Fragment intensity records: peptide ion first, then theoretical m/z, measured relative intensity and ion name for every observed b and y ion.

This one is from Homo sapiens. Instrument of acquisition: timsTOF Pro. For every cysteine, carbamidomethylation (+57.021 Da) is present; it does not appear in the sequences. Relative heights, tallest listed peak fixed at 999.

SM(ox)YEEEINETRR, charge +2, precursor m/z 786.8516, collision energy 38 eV
235.0747   582 = b2
331.2201   746 = y2
398.1380   878 = b3
432.2677   999 = y3
527.1806   790 = b4
561.3104   494 = y4
656.2232   307 = b5
675.3533   483 = y5
785.2658   428 = b6
788.4373   626 = y6
898.3499   417 = b7
917.4799   263 = y7
1046.5225   505 = y8
1175.5651   922 = y9
1338.6284   132 = y10

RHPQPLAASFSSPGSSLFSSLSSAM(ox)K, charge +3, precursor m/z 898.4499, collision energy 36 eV
400.7299   649 = b7++
436.2485   549 = b8++
452.2173   150 = y4
519.2786   269 = b4
539.2494   368 = y5
553.2987   749 = b10++
596.8147   487 = b11++
640.3307   487 = b12++
707.8478   999 = y14++
739.3655   69 = y7
751.3638   375 = y15++
794.8798   312 = y16++
800.4526   162 = b7
804.3999   356 = b16++
826.3975   281 = y8
860.9419   562 = b17++
871.4897   69 = b8
911.9300   656 = y18++
934.4761   437 = b18++
973.4659   275 = y9
1078.0502   131 = b21++
1121.5662   231 = b22++
1192.6222   337 = b11
1260.6140   306 = y12
1279.6542   350 = b12
1414.6882   325 = y14

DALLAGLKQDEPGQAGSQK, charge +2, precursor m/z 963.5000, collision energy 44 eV
275.1714   455 = y2
300.1554   999 = b3
362.2034   467 = y3
413.2395   502 = b4
419.2249   341 = y4
484.2766   191 = b5
490.2620   383 = y5
541.2980   395 = b6
618.3206   383 = y6
654.3821   395 = b7
675.3420   221 = y7
772.3948   790 = y8
901.4374   371 = y9
910.5356   251 = b9
1016.4644   72 = y10
1025.5626   371 = b10
1144.5229   407 = y11
1154.6052   287 = b11
1272.6179   174 = y12
1385.7019   180 = y13
1442.7234   168 = y14
1507.7751   155 = b15
1513.7605   72 = y15
1564.7965   138 = b16
1626.8446   66 = y16

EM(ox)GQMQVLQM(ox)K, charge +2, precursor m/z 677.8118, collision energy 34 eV
422.2068   753 = y3
535.2908   908 = y4
593.2058   661 = b5
634.3593   999 = y5
762.4178   649 = y6
820.3328   649 = b7
893.4583   311 = y7
1021.5169   856 = y8
1078.5383   636 = y9

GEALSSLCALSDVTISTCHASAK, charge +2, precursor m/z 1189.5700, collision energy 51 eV
258.1085   963 = b3
305.1819   626 = y3
458.2245   493 = b5
513.2780   590 = y5
545.2566   518 = b6
658.3406   265 = b7
673.3086   626 = y6
774.3563   397 = y7
818.3713   662 = b8
861.3883   999 = y8
889.4084   313 = b9
974.4724   361 = y9
1002.4924   289 = b10
1075.5200   662 = y10
1089.5245   867 = b11
1174.5885   289 = y11
1289.6155   277 = y12
1303.6199   722 = b13
1376.6475   337 = y13
1489.7316   566 = y14
1560.7687   289 = y15

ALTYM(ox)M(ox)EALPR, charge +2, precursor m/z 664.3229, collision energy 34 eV
272.1717   477 = y2
385.2558   806 = y3
456.2929   363 = y4
585.3355   999 = y5
732.3709   238 = y6
872.3528   125 = b7
879.4063   897 = y7
1042.4696   307 = y8
1143.5173   613 = y9

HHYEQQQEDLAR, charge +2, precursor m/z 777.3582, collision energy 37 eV
246.1561   59 = y2
275.1251   999 = b2
359.2401   518 = y3
438.1884   256 = b3
474.2671   221 = y4
567.2310   199 = b4
603.3097   225 = y5
695.2896   152 = b5
731.3682   155 = y6
823.3482   94 = b6
859.4268   159 = y7
951.4067   18 = b7
987.4854   327 = y8
1080.4493   57 = b8
1116.5280   354 = y9
1195.4763   64 = b9
1279.5913   484 = y10
1308.5603   32 = b10
1379.5974   48 = b11
1416.6503   64 = y11

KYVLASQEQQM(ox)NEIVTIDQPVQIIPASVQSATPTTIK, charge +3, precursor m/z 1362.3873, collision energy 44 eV
559.3450   852 = y5
660.3926   397 = y6
790.4457   896 = b7
926.0330   749 = y18++
990.0622   617 = y19++
996.5090   999 = b17++
1166.5781   470 = b20++
1280.1416   411 = b22++
1300.7107   323 = y13
1336.6836   353 = b23++
1382.2606   309 = y26++
1393.2257   558 = b24++
1477.2706   646 = b26++

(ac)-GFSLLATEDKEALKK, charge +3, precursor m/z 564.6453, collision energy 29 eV
247.1077   900 = b2
275.2078   801 = y2
447.2238   974 = b4
531.2955   863 = y9++
566.8140   999 = y10++
588.3715   617 = y5
623.3561   654 = y11++
631.3450   432 = b6
679.8981   752 = y12++
716.4665   493 = y6
723.4141   654 = y13++
732.3926   518 = b7
1061.5837   308 = y9

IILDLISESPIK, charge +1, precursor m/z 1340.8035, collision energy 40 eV
227.1754   720 = b2
357.2496   999 = y3
444.2816   966 = y4
455.2864   982 = b4
568.3705   622 = b5
573.3243   884 = y5
660.3563   786 = y6
681.4545   410 = b6
773.4404   737 = y7
984.5612   573 = b9

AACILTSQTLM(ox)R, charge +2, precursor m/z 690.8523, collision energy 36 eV
303.1122   999 = b3
322.1544   424 = y2
416.1962   554 = b4
435.2384   342 = y3
529.2803   192 = b5
536.2861   800 = y4
630.3279   335 = b6
664.3447   534 = y5
751.3767   828 = y6
852.4244   965 = y7
965.5084   363 = y8
1078.5925   520 = y9
1238.6232   322 = y10

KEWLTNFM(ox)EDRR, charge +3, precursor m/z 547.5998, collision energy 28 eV
258.1448   293 = b2
288.1484   329 = y4++
331.2201   293 = y2
361.6661   166 = y5++
435.2003   325 = y6++
444.2242   44 = b3
446.2470   262 = y3
492.2218   214 = y7++
542.7457   416 = y8++
575.2896   266 = y4
599.2877   147 = y9++
658.3559   238 = b5
692.3273   999 = y10++
733.8403   278 = b11++
756.8486   555 = y11++
772.3988   115 = b6
869.3934   170 = y6
919.4672   234 = b7
1310.5721   214 = b10